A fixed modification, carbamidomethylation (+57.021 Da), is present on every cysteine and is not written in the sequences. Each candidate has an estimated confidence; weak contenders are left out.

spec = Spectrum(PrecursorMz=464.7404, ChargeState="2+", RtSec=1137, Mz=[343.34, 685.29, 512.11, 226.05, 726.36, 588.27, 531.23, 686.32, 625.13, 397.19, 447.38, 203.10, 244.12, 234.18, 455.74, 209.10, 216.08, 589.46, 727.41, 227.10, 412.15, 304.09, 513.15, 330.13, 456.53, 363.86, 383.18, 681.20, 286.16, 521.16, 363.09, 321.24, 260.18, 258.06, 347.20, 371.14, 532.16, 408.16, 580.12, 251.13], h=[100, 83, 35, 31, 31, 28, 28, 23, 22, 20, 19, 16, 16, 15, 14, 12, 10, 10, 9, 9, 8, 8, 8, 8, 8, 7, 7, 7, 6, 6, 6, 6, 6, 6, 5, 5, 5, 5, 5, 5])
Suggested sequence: ENPGPSSIK (confident, 99%)
Modifications: none | Protein: 1-acyl-sn-glycerol-3-phosphate acyltransferase (plsC, O07584) | Position in protein: 86-94 | Species: Bacillus subtilis | Order taken from the database: E1-N2, P5-S6, I8-K9
Fragment annotation: y7²⁺ (343.34), y7 (685.29), b2-H2O (226.05), y6 (588.27), y5 (531.23), y7 isotope (686.32), b2 (244.12), prec-H2O²⁺ (455.74), a2 (216.08), y6 isotope (589.46), y3-NH3 (330.13), y2 (260.18), y3 (347.20), y5 isotope (532.16)

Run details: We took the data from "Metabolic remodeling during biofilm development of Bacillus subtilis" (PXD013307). Sample origin: Bacillus subtilis subsp. subtilis NCIB 3610 = ATCC 6051 = DSM 10. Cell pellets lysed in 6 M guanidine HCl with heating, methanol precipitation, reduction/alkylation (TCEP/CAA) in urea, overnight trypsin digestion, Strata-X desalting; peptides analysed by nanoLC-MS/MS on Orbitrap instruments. Recorded for this sample: strain: NCIB 3610; material: pellicle biofilm cells; time: 32 h. Proteolytic enzyme: trypsin. Fragmentation | HCD. Low-resolution MS/MS; allow 0.5 m/z on fragment masses.